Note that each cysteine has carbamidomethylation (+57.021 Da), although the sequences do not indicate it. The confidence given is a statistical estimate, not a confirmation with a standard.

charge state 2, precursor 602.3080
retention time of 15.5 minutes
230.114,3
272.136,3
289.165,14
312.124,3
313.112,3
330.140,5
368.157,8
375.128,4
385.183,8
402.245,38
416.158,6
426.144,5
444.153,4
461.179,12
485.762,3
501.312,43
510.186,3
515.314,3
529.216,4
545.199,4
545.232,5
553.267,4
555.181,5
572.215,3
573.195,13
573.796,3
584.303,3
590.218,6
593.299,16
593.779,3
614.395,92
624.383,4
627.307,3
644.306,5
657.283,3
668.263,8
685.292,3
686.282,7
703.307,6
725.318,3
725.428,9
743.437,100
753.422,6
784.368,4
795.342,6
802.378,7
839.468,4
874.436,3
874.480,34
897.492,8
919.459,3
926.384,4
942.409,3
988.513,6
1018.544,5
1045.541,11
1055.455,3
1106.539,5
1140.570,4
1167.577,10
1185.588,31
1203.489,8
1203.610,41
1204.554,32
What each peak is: 743.44 [y6]; 614.40 [y5]; 501.31 [y4]; 1203.61 [precursor]; 402.25 [y3]; 874.48 [y7]; 593.30 [precursor-H2O++]; 289.17 [y2]; 573.20 [b6-NH3]; 461.18 [b5]; 1045.54 [y9]; 725.43 [y6-H2O]; 686.28 [b7-NH3]; 802.38 [b8]; 590.22 [b6]; 703.31 [b7]; 988.51 [y8]; 330.14 [b4]; 444.15 [b5-NH3]; 784.37 [b8-H2O]; 272.14 [y2-NH3]; 572.22 [b6-H2O]; 485.76 [y8-H2O++]; 313.11 [b4-NH3]; 685.29 [b7-H2O]; 573.80 [y10++]
Plausible peptides: {"GTGNMELVLNR": "99%"}
Modified residues: none
Elemental formula: C49H86N16O17S
From protein: Transcription termination factor Rho (rho, B2UQ10)
Protein's organism: Akkermansia muciniphila

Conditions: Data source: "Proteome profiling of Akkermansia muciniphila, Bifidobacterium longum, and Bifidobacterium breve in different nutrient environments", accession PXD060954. Sampled organism(s): Akkermansia muciniphila ATCC BAA-835. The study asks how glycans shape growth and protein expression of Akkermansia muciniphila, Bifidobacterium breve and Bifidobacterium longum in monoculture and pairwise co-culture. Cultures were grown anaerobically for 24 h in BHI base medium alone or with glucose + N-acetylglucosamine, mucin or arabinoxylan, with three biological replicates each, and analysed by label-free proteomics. The sample: strain: ATCC BAA-835; treatment: monoculture; medium: BHI base medium; material: cell pellet; time: 24 h. Protease for the digest: trypsin. What were the spectra measured on? timsTOF Pro.